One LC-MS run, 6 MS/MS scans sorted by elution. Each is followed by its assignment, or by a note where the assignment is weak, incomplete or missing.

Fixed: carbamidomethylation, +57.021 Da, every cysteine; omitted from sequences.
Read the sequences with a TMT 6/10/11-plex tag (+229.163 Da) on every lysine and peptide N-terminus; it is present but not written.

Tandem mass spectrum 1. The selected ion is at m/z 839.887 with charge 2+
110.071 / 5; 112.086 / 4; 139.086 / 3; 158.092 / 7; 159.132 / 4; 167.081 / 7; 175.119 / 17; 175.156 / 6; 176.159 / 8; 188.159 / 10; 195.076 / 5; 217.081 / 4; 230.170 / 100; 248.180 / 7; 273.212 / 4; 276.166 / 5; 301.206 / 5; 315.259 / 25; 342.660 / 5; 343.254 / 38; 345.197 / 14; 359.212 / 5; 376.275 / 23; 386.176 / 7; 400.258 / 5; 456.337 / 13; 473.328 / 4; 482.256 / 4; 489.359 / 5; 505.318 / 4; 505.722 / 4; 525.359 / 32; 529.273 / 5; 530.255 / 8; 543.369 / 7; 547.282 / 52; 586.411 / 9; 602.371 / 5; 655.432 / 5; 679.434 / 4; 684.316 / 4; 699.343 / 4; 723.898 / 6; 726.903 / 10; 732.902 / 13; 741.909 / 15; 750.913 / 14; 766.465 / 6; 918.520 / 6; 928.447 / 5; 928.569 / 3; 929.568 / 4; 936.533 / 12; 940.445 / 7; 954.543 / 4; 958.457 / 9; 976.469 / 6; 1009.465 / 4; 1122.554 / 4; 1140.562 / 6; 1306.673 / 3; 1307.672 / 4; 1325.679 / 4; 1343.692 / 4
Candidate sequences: {"IIS[Phospho]PGSST[Phospho]PSSTR": "leaning, 80%", "IIS[Phospho]PGSS[Phospho]TPSSTR": "doubtful, 10%"}
Too few site-determining ions to place the modification firmly.
Identified fragments, taking the likeliest candidate:
110.071 / 5 <n/a>; 112.086 / 4 <immonium R-NH3>; 139.086 / 3 <n/a>; 158.092 / 7 <y1-NH3>; 159.132 / 4 <n/a>; 167.081 / 7 <n/a>; 175.119 / 17 <y1>; 175.156 / 6 <n/a>; 176.159 / 8 <n/a>; 188.159 / 10 <n/a>; 195.076 / 5 <n/a>; 217.081 / 4 <n/a>; 230.170 / 100 <whole tag>; 248.180 / 7 <n/a>; 273.212 / 4 <n/a>; 276.166 / 5 <y2>; 301.206 / 5 <n/a>; 315.259 / 25 <a1>; 342.660 / 5 <n/a>; 343.254 / 38 <b1>; 345.197 / 14 <n/a>; 359.212 / 5 <n/a>; 376.275 / 23 <n/a>; 386.176 / 7 <n/a>; 400.258 / 5 <n/a>; 456.337 / 13 <b2>; 473.328 / 4 <n/a>; 482.256 / 4 <n/a>; 489.359 / 5 <n/a>; 505.318 / 4 <n/a>; 505.722 / 4 <n/a>; 525.359 / 32 <b3-H3PO4>; 529.273 / 5 <y5-H2O>; 530.255 / 8 <y5-NH3>; 543.369 / 7 <n/a>; 547.282 / 52 <y5>; 586.411 / 9 <n/a>; 602.371 / 5 <n/a>; 655.432 / 5 <n/a>; 679.434 / 4 <b5-H3PO4>; 684.316 / 4 <n/a>; 699.343 / 4 <n/a>; 723.898 / 6 <n/a>; 726.903 / 10 <n/a>; 732.902 / 13 <n/a>; 741.909 / 15 <n/a>; 750.913 / 14 <n/a>; 766.465 / 6 <b6-H3PO4>; 918.520 / 6 <n/a>; 928.447 / 5 <n/a>; 928.569 / 3 <n/a>; 929.568 / 4 <n/a>; 936.533 / 12 <n/a>; 940.445 / 7 <n/a>; 954.543 / 4 <n/a>; 958.457 / 9 <y10-H3PO4>; 976.469 / 6 <n/a>; 1009.465 / 4 <n/a>; 1122.554 / 4 <n/a>; 1140.562 / 6 <n/a>; 1306.673 / 3 <n/a>; 1307.672 / 4 <n/a>; 1325.679 / 4 <n/a>; 1343.692 / 4 <n/a>

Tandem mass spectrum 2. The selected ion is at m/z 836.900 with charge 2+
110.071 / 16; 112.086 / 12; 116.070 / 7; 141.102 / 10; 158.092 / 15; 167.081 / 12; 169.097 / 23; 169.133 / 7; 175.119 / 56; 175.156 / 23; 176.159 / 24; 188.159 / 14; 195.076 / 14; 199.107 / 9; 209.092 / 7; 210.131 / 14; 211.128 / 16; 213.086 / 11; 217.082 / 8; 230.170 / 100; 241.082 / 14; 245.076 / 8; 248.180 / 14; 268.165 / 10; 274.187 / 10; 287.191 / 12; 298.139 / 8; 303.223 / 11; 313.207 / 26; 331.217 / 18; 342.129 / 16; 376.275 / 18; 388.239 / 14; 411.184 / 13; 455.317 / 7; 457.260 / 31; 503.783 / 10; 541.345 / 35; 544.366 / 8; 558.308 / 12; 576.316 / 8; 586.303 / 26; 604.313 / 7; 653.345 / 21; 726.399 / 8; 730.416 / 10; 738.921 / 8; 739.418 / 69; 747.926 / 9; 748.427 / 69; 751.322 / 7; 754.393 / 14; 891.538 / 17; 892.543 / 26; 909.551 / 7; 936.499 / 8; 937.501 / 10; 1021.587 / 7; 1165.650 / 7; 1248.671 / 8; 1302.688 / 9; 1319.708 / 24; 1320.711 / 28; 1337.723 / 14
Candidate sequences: {"TGS[Phospho]EPALS[Phospho]PAVVR": "fairly confident, 95%"}
Order not fixed by the main ion series: S3-S8, P9-V11
Identified fragments:
110.071 / 16 <n/a>; 112.086 / 12 <immonium R-NH3>; 116.070 / 7 <n/a>; 141.102 / 10 <n/a>; 158.092 / 15 <y1-NH3>; 167.081 / 12 <n/a>; 169.097 / 23 <n/a>; 169.133 / 7 <n/a>; 175.119 / 56 <y1>; 175.156 / 23 <n/a>; 176.159 / 24 <n/a>; 188.159 / 14 <n/a>; 195.076 / 14 <n/a>; 199.107 / 9 <n/a>; 209.092 / 7 <n/a>; 210.131 / 14 <n/a>; 211.128 / 16 <n/a>; 213.086 / 11 <n/a>; 217.082 / 8 <n/a>; 230.170 / 100 <whole tag>; 241.082 / 14 <n/a>; 245.076 / 8 <n/a>; 248.180 / 14 <n/a>; 268.165 / 10 <internal PAV>; 274.187 / 10 <y2>; 287.191 / 12 <n/a>; 298.139 / 8 <internal EPA>; 303.223 / 11 <a1>; 313.207 / 26 <n/a>; 331.217 / 18 <b1>; 342.129 / 16 <n/a>; 376.275 / 18 <n/a>; 388.239 / 14 <b2>; 411.184 / 13 <n/a>; 455.317 / 7 <n/a>; 457.260 / 31 <b3-H3PO4>; 503.783 / 10 <n/a>; 541.345 / 35 <y5>; 544.366 / 8 <n/a>; 558.308 / 12 <n/a>; 576.316 / 8 <n/a>; 586.303 / 26 <b4-H3PO4>; 604.313 / 7 <n/a>; 653.345 / 21 <n/a>; 726.399 / 8 <n/a>; 730.416 / 10 <n/a>; 738.921 / 8 <n/a>; 739.418 / 69 <n/a>; 747.926 / 9 <n/a>; 748.427 / 69 <n/a>; 751.322 / 7 <n/a>; 754.393 / 14 <b6-H3PO4>; 891.538 / 17 <y9-H3PO4>; 892.543 / 26 <n/a>; 909.551 / 7 <n/a>; 936.499 / 8 <n/a>; 937.501 / 10 <n/a>; 1021.587 / 7 <n/a>; 1165.650 / 7 <n/a>; 1248.671 / 8 <n/a>; 1302.688 / 9 <n/a>; 1319.708 / 24 <n/a>; 1320.711 / 28 <n/a>; 1337.723 / 14 <n/a>

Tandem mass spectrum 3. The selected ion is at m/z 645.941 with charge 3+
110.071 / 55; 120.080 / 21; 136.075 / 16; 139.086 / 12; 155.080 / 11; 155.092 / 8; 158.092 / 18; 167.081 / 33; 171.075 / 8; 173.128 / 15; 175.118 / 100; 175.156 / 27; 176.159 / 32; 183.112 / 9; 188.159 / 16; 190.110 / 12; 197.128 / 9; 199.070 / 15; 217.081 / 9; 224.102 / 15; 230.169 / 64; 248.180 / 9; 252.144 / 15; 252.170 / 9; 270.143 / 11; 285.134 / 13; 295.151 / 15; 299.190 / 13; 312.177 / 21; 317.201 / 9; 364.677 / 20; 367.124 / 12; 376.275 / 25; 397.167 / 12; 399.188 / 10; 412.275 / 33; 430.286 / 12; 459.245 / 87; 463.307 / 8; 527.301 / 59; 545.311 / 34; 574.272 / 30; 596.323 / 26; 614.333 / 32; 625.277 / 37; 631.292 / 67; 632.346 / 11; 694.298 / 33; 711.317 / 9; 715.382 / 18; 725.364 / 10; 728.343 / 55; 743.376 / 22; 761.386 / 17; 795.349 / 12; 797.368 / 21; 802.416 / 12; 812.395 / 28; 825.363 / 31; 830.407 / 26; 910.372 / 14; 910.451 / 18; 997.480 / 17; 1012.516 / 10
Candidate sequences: {"S[Phospho]LDSESIS[Phospho]PGDFHR": "fairly confident, 95%"}
Order not fixed by the main ion series: L2-D3, S4-S8
Identified fragments:
110.071 / 55 <immonium H>; 120.080 / 21 <immonium F>; 136.075 / 16 <n/a>; 139.086 / 12 <n/a>; 155.080 / 11 <internal PG>; 155.092 / 8 <n/a>; 158.092 / 18 <y1-NH3>; 167.081 / 33 <n/a>; 171.075 / 8 <n/a>; 173.128 / 15 <n/a>; 175.118 / 100 <y1>; 175.156 / 27 <n/a>; 176.159 / 32 <n/a>; 183.112 / 9 <n/a>; 188.159 / 16 <n/a>; 190.110 / 12 <n/a>; 197.128 / 9 <n/a>; 199.070 / 15 <internal SE-H2O>; 217.081 / 9 <internal SE>; 224.102 / 15 <n/a>; 230.169 / 64 <whole tag>; 248.180 / 9 <n/a>; 252.144 / 15 <n/a>; 252.170 / 9 <n/a>; 270.143 / 11 <n/a>; 285.134 / 13 <internal FH>; 295.151 / 15 <y2-NH3>; 299.190 / 13 <n/a>; 312.177 / 21 <y2>; 317.201 / 9 <n/a>; 364.677 / 20 <y6++>; 367.124 / 12 <n/a>; 376.275 / 25 <n/a>; 397.167 / 12 <b1>; 399.188 / 10 <y7-H3PO4++>; 412.275 / 33 <b2-H3PO4>; 430.286 / 12 <n/a>; 459.245 / 87 <y3>; 463.307 / 8 <n/a>; 527.301 / 59 <b3-H3PO4>; 545.311 / 34 <n/a>; 574.272 / 30 <y4>; 596.323 / 26 <n/a>; 614.333 / 32 <b4-H3PO4>; 625.277 / 37 <b3>; 631.292 / 67 <y5>; 632.346 / 11 <n/a>; 694.298 / 33 <b4-H2O>; 711.317 / 9 <y6-NH3>; 715.382 / 18 <n/a>; 725.364 / 10 <n/a>; 728.343 / 55 <y6>; 743.376 / 22 <b5-H3PO4>; 761.386 / 17 <n/a>; 795.349 / 12 <n/a>; 797.368 / 21 <y7-H3PO4>; 802.416 / 12 <n/a>; 812.395 / 28 <n/a>; 825.363 / 31 <n/a>; 830.407 / 26 <b6-H3PO4>; 910.372 / 14 <b6-H2O>; 910.451 / 18 <y8-H3PO4>; 997.480 / 17 <y9-H3PO4>; 1012.516 / 10 <n/a>

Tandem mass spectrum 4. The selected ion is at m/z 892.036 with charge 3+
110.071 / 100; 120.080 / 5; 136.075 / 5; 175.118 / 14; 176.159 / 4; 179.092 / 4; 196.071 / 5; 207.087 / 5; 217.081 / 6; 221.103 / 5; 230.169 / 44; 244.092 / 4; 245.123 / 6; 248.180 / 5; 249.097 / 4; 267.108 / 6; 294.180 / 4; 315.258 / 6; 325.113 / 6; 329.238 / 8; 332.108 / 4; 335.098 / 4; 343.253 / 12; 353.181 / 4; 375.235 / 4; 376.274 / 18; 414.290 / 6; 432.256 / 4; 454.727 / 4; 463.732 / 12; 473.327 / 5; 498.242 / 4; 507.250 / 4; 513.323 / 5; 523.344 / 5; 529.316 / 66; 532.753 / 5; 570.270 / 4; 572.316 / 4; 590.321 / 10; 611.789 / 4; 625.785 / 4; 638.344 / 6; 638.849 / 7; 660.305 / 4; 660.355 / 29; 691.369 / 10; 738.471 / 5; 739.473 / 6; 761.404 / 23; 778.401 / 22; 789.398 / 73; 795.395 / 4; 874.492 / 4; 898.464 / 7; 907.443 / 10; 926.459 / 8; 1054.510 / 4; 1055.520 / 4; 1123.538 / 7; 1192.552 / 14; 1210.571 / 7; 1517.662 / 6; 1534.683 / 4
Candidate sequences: {"LADMEHS[Phospho]SGESS[Phospho]FESTGTGLSR": "tentative, 60%", "LADMEHSS[Phospho]GESS[Phospho]FESTGTGLSR": "doubtful, 20%", "LADMEHS[Phospho]SGES[Phospho]SFESTGTGLSR": "doubtful, 15%"}
Too few site-determining ions to place the modification firmly.
Identified fragments, taking the likeliest candidate:
110.071 / 100 <immonium H>; 120.080 / 5 <immonium F>; 136.075 / 5 <n/a>; 175.118 / 14 <y1>; 176.159 / 4 <n/a>; 179.092 / 4 <n/a>; 196.071 / 5 <n/a>; 207.087 / 5 <n/a>; 217.081 / 6 <internal ES>; 221.103 / 5 <n/a>; 230.169 / 44 <whole tag>; 244.092 / 4 <n/a>; 245.123 / 6 <y2-NH3>; 248.180 / 5 <n/a>; 249.097 / 4 <internal EH-H2O>; 267.108 / 6 <internal EH>; 294.180 / 4 <n/a>; 315.258 / 6 <a1>; 325.113 / 6 <n/a>; 329.238 / 8 <n/a>; 332.108 / 4 <n/a>; 335.098 / 4 <n/a>; 343.253 / 12 <b1>; 353.181 / 4 <n/a>; 375.235 / 4 <y3>; 376.274 / 18 <n/a>; 414.290 / 6 <b2>; 432.256 / 4 <y4>; 454.727 / 4 <b6-H2O++>; 463.732 / 12 <b6++>; 473.327 / 5 <n/a>; 498.242 / 4 <b7-H3PO4++>; 507.250 / 4 <n/a>; 513.323 / 5 <n/a>; 523.344 / 5 <n/a>; 529.316 / 66 <b3>; 532.753 / 5 <n/a>; 570.270 / 4 <b9-H3PO4++>; 572.316 / 4 <y6-H2O>; 590.321 / 10 <y6>; 611.789 / 4 <n/a>; 625.785 / 4 <n/a>; 638.344 / 6 <n/a>; 638.849 / 7 <n/a>; 660.305 / 4 <n/a>; 660.355 / 29 <b4>; 691.369 / 10 <y7>; 738.471 / 5 <n/a>; 739.473 / 6 <n/a>; 761.404 / 23 <a5>; 778.401 / 22 <y8>; 789.398 / 73 <b5>; 795.395 / 4 <n/a>; 874.492 / 4 <n/a>; 898.464 / 7 <a6>; 907.443 / 10 <y9>; 926.459 / 8 <b6>; 1054.510 / 4 <y10>; 1055.520 / 4 <y10 isotope>; 1123.538 / 7 <y11-H3PO4>; 1192.552 / 14 <n/a>; 1210.571 / 7 <y12-H3PO4>; 1517.662 / 6 <n/a>; 1534.683 / 4 <n/a>

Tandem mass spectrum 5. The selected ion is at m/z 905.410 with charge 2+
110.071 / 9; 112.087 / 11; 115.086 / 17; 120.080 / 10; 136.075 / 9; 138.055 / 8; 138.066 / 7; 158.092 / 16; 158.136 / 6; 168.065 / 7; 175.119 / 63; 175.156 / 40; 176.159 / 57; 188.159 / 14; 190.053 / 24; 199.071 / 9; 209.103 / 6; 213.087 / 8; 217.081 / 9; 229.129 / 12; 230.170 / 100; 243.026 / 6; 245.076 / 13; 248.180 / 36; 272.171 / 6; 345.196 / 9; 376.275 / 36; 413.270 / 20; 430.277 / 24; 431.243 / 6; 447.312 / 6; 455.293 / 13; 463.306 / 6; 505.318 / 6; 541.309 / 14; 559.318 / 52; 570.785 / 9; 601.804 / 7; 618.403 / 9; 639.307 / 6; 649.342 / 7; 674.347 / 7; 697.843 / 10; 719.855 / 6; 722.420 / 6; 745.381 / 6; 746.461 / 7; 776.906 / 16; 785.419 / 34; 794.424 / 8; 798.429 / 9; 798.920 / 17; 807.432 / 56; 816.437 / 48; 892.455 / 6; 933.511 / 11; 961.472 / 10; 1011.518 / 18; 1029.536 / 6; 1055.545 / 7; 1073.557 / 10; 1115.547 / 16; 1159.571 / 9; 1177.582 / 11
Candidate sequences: {"S[Phospho]RPTS[Phospho]FADELAAR": "fairly confident, 90%", "S[Phospho]RPT[Phospho]SFADELAAR": "doubtful, 10%"}
Too few site-determining ions to place the modification firmly.
Order not fixed by the main ion series: S1-S5, L10-A12
Identified fragments, taking the likeliest candidate:
110.071 / 9 <n/a>; 112.087 / 11 <immonium R-NH3>; 115.086 / 17 <n/a>; 120.080 / 10 <immonium F>; 136.075 / 9 <n/a>; 138.055 / 8 <n/a>; 138.066 / 7 <n/a>; 158.092 / 16 <y1-NH3>; 158.136 / 6 <n/a>; 168.065 / 7 <n/a>; 175.119 / 63 <y1>; 175.156 / 40 <n/a>; 176.159 / 57 <n/a>; 188.159 / 14 <n/a>; 190.053 / 24 <n/a>; 199.071 / 9 <n/a>; 209.103 / 6 <n/a>; 213.087 / 8 <n/a>; 217.081 / 9 <n/a>; 229.129 / 12 <y2-NH3>; 230.170 / 100 <whole tag>; 243.026 / 6 <n/a>; 245.076 / 13 <n/a>; 248.180 / 36 <n/a>; 272.171 / 6 <n/a>; 345.196 / 9 <n/a>; 376.275 / 36 <n/a>; 413.270 / 20 <n/a>; 430.277 / 24 <y4>; 431.243 / 6 <n/a>; 447.312 / 6 <n/a>; 455.293 / 13 <b2-H3PO4>; 463.306 / 6 <n/a>; 505.318 / 6 <n/a>; 541.309 / 14 <y5-H2O>; 559.318 / 52 <y5>; 570.785 / 9 <n/a>; 601.804 / 7 <n/a>; 618.403 / 9 <n/a>; 639.307 / 6 <n/a>; 649.342 / 7 <n/a>; 674.347 / 7 <y6>; 697.843 / 10 <n/a>; 719.855 / 6 <n/a>; 722.420 / 6 <n/a>; 745.381 / 6 <y7>; 746.461 / 7 <n/a>; 776.906 / 16 <n/a>; 785.419 / 34 <n/a>; 794.424 / 8 <n/a>; 798.429 / 9 <n/a>; 798.920 / 17 <n/a>; 807.432 / 56 <n/a>; 816.437 / 48 <n/a>; 892.455 / 6 <y8>; 933.511 / 11 <n/a>; 961.472 / 10 <y9-H3PO4>; 1011.518 / 18 <n/a>; 1029.536 / 6 <n/a>; 1055.545 / 7 <n/a>; 1073.557 / 10 <n/a>; 1115.547 / 16 <n/a>; 1159.571 / 9 <y11-H3PO4>; 1177.582 / 11 <n/a>

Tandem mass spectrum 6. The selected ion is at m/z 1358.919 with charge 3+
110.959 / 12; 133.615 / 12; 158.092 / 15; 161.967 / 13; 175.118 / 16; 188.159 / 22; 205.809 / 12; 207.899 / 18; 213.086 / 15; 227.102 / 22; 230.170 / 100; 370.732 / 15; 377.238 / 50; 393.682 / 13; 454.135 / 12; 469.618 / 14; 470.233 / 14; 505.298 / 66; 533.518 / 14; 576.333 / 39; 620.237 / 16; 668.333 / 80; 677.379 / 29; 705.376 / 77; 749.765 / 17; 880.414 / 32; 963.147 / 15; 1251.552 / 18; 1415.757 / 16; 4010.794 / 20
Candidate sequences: {"FQAEPY[Phospho]GLEDDTRS[Phospho]LAADDEGGPELEPDYGTATR": "doubtful, 25%", "FQAEPY[Phospho]GLEDDT[Phospho]RSLAADDEGGPELEPDYGTATR": "doubtful, 20%", "FQAEPYGLEDDT[Phospho]RS[Phospho]LAADDEGGPELEPDYGTATR": "doubtful, 15%"}
Too few site-determining ions to place the modification firmly.
Identified fragments, taking the likeliest candidate:
110.959 / 12 <n/a>; 133.615 / 12 <n/a>; 158.092 / 15 <y1-NH3>; 161.967 / 13 <n/a>; 175.118 / 16 <y1>; 188.159 / 22 <n/a>; 205.809 / 12 <n/a>; 207.899 / 18 <n/a>; 213.086 / 15 <internal PD>; 227.102 / 22 <internal EP>; 230.170 / 100 <whole tag>; 370.732 / 15 <n/a>; 377.238 / 50 <b1>; 393.682 / 13 <n/a>; 454.135 / 12 <n/a>; 469.618 / 14 <n/a>; 470.233 / 14 <n/a>; 505.298 / 66 <b2>; 533.518 / 14 <n/a>; 576.333 / 39 <b3>; 620.237 / 16 <n/a>; 668.333 / 80 <y6>; 677.379 / 29 <a4>; 705.376 / 77 <b4>; 749.765 / 17 <n/a>; 880.414 / 32 <y8>; 963.147 / 15 <n/a>; 1251.552 / 18 <n/a>; 1415.757 / 16 <n/a>; 4010.794 / 20 <n/a>

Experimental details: Organism: Homo sapiens. Conditions of this sample: strain: KKU-213; material: biliary tract cancer cells; extract: IMAC phosphopeptide enrichment. Cleaved with trypsin. Note that the instrument was Q Exactive.